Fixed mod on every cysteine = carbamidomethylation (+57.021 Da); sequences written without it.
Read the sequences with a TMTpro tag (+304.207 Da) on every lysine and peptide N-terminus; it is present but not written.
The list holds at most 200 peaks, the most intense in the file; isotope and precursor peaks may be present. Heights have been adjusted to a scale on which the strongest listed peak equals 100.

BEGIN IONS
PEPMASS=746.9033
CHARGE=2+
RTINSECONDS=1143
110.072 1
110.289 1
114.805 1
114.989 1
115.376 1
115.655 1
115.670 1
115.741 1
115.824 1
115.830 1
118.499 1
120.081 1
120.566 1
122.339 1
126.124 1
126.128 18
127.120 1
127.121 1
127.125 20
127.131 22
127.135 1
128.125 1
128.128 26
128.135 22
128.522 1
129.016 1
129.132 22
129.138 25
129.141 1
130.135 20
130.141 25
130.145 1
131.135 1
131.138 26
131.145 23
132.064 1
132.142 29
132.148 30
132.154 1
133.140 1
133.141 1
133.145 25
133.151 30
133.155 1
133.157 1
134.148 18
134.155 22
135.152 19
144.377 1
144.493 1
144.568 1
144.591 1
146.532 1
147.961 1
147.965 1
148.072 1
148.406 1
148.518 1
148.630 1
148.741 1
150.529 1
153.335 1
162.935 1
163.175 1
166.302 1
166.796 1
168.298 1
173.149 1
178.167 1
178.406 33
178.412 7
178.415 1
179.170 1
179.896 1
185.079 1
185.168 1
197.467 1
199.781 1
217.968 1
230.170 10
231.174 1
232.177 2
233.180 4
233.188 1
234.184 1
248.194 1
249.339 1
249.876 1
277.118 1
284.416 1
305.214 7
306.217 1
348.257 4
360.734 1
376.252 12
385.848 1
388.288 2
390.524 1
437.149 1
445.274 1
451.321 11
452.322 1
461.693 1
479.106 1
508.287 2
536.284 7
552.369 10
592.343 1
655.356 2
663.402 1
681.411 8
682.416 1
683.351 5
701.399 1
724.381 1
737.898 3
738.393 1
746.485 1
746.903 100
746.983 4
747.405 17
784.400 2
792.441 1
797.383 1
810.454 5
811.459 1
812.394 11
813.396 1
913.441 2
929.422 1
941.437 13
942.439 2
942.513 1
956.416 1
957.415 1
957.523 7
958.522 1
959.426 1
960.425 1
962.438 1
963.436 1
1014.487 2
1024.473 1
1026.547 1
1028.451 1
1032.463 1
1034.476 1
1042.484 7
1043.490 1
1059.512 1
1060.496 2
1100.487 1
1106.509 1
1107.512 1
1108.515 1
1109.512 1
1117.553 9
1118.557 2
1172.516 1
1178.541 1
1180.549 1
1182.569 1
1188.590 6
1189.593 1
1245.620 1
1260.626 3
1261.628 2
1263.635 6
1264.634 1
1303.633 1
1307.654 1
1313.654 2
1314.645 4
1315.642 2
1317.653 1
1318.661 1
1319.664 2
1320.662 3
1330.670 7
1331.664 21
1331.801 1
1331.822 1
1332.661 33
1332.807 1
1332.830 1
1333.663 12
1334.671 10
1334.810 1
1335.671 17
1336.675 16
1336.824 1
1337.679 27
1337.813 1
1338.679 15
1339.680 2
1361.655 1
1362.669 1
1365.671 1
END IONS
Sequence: ACFEETK (high)
Formula: C53[13C]14H107N11[15N]4O20S | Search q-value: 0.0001 | Order not shown by the fragments: none
Explained peaks:
451.32,y1 +K
552.37,y2 +T
681.41,y3 +E
810.45,y4 +E
957.52,y5 +F
1117.55,y6 +C
376.25,b1 +A
536.28,b2 +C
683.35,b3 +F
812.39,b4 +E
941.44,b5 +E
1042.48,b6 +T
663.40,y3-H2O
792.44,y4-H2O
1024.47,b6-H2O
348.26,a1
508.29,a2
655.36,a3
784.40,a4
913.44,a5
1014.49,a6
737.90,precursor-H2O(2+)
746.90,precursor(2+)
437.15,CFE internal
120.08,F immonium
305.21,whole tag
126.12,reporter ion
126.13,reporter ion
127.12,reporter ion
127.12,reporter ion
127.13,reporter ion
127.13,reporter ion
127.14,reporter ion
128.13,reporter ion
128.13,reporter ion
128.14,reporter ion
129.13,reporter ion
129.14,reporter ion
129.14,reporter ion
130.14,reporter ion
130.14,reporter ion
130.15,reporter ion
131.14,reporter ion
131.14,reporter ion
131.15,reporter ion
132.14,reporter ion
132.15,reporter ion
132.15,reporter ion
133.14,reporter ion
133.14,reporter ion
133.15,reporter ion
133.15,reporter ion
133.16,reporter ion
133.16,reporter ion
134.15,reporter ion
134.16,reporter ion
135.15,reporter ion
306.22,whole tag iso1
452.32,y1 iso1
682.42,y3 iso1
738.39,precursor-H2O(2+) iso1
747.41,precursor(2+) iso1
811.46,y4 iso1
813.40,b4 iso1
942.44,b5 iso1
958.52,y5 iso1
1043.49,b6 iso1
1118.56,y6 iso1

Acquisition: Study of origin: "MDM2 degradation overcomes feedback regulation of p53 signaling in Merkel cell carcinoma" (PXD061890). The sample was sourced from Homo sapiens. Peptides were produced with trypsin as the protease. Spectra from Orbitrap Fusion Lumos, fragmentation method HCD.